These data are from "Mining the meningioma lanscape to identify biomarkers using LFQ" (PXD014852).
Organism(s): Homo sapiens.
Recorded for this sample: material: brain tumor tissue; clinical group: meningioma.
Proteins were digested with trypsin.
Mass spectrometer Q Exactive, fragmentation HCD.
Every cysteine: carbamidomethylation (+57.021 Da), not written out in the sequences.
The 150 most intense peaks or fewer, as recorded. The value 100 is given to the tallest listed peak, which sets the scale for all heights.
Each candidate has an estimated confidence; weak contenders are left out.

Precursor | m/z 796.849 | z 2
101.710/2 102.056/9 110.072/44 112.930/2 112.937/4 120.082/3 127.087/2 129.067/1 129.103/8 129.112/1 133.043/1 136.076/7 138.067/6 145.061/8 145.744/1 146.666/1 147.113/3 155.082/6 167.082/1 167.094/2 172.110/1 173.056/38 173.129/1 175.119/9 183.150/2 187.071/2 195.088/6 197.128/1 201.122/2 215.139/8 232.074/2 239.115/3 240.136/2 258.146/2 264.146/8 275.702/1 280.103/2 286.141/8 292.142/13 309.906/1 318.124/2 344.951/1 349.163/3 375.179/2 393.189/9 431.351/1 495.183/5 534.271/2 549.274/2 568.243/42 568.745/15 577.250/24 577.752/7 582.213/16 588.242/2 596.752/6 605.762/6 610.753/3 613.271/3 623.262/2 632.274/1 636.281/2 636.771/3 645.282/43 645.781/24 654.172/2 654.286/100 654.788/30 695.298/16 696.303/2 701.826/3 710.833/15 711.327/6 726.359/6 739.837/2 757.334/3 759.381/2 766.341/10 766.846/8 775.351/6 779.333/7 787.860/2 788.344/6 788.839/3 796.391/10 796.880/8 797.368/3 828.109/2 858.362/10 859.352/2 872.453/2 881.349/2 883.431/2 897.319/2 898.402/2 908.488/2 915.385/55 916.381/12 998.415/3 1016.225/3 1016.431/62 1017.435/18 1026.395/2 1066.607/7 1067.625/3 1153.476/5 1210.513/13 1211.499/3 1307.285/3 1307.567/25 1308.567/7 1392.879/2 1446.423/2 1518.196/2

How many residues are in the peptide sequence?
Residues: 13.

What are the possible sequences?
[Carbamyl]-ELPGHTGYLSCCR
P(correct): 90%
Other possibilities: none

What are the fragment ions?
imm(E) = 102.06 | imm(H) = 110.07 | int(PG-28) = 127.09 | imm(R) = 129.11 | imm(C(cam)) = 133.04 | imm(Y) = 136.08 | a1 = 145.06 | int(PG) = 155.08 | int(GH-28) = 167.09 | b1 = 173.06 | int(LS-28) = 173.13 | y1 = 175.12 | int(GH) = 195.09 | int(LS) = 201.12 | int(HT) = 239.12 | a2 = 258.15 | b2 = 286.14 | int(PGH) = 292.14 | y2-17 = 318.12 | int(PGHT) = 393.19 | y3 = 495.18 | y9-18(2+) = 568.24 | y9-18(2+) 13C = 568.75 | y9(2+) = 577.25 | y9(2+) 13C = 577.75 | y4 = 582.21 | y10-18(2+) = 596.75 | y10(2+) = 605.76 | int(PGHTGY) = 613.27 | y11-18(2+) = 645.28 | y11-18(2+) 13C = 645.78 | y11(2+) = 654.29 | y11(2+) 13C = 654.79 | y5 = 695.30 | y5 13C = 696.30 | y12-18(2+) = 701.83 | y12(2+) = 710.83 | precursor-17(2+) = 788.34 | precursor-17(2+) 13C = 788.84 | y6 = 858.36 | b8 = 898.40 | y7 = 915.39 | y7 13C = 916.38 | y8-18 = 998.42 | y8 = 1016.43 | y8 13C = 1017.44 | y10 = 1210.51 | y11 = 1307.57 | y11 13C = 1308.57